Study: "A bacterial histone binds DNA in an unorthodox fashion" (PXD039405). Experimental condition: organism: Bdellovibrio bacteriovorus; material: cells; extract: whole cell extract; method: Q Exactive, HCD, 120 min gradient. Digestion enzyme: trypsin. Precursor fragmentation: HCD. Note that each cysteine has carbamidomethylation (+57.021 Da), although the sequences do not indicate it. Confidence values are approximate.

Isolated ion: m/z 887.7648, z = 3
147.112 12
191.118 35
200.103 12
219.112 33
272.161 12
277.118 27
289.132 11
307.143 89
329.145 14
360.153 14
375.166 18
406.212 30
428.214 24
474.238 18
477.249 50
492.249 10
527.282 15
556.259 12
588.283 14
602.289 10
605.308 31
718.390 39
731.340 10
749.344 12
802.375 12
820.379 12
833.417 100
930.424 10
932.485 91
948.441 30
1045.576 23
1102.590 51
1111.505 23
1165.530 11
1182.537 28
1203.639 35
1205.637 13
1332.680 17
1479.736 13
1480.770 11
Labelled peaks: 147.112 y1; 307.143 y2; 406.212 y3; 477.249 y4; 605.308 y5; 718.390 y6; 833.417 y7; 932.485 y8; 1045.576 y9; 1102.590 y10; 1203.639 y11; 1332.680 y12; 1479.736 y13; 219.112 b2; 492.249 b5; 749.344 b7; 820.379 b8; 948.441 b9; 1111.505 b10; 1182.537 b11; 289.132 y2-18; 588.283 y5-17; 375.166 b4-18; 474.238 b5-18; 602.289 b6-18; 731.340 b7-18; 802.375 b8-18; 930.424 b9-18; 191.118 a2; 200.103 int AQ; 272.161 int TGL; 277.118 int FE; 329.145 int QEA; 428.214 int VQEA
Top hit: AFSSVQEAQYAFETGLVDLQAVCK
Confidence in the match: secure, 99%
Not ruled out: n/a
Modified residues: only the fixed ones
Formula: C118H181N29O39S
Monoisotopic mass: 2660.2792 Da
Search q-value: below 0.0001
From protein: DNA-directed RNA polymerase subunit beta' (rpoC, Q6MJ10)
Residues the ladder does not order: A1-F2, S3-V5, Q6-E7